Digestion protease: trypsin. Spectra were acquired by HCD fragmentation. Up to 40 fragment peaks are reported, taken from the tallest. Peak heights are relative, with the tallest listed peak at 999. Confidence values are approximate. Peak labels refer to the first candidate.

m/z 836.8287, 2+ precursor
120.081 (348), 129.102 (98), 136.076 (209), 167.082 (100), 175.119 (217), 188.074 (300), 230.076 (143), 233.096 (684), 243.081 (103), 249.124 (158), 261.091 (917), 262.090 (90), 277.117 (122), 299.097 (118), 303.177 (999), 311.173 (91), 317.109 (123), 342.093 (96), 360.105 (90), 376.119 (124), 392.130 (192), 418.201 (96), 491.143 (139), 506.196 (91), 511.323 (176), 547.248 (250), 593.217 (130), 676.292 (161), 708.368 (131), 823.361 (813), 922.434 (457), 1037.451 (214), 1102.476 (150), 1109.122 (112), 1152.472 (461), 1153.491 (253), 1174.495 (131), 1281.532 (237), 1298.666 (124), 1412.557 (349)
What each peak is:
* 120.08 = immonium F
* 175.12 = y(1)
* 233.10 = a(2)
* 243.08 = b(2)-H2O
* 249.12 = internal FE-CO
* 261.09 = b(2)
* 277.12 = internal FE
* 303.18 = y(2)
* 342.09 = internal EDD-H2O
* 360.11 = internal EDD
* 376.12 = internal MED
* 392.13 = b(3)
* 418.20 = y(3)
* 491.14 = internal MEDD
* 547.25 = y(4)
* 676.29 = y(5)
* 823.36 = y(6)
* 922.43 = y(7)
* 1037.45 = y(8)
* 1152.47 = y(9)
* 1281.53 = y(10)
* 1412.56 = y(11)
Call: MEMEDDVFEEDQR [99%]
Modified residues: none
Formula: C67H101N17O29S2
Calculated monoisotopic mass: 1671.6393 Da
Error: +2.1 ppm
Cleavages seen: 11 of 12
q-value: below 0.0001
Precursor neutral mass: 1671.643 Da
Residues the ladder does not order: M1-E2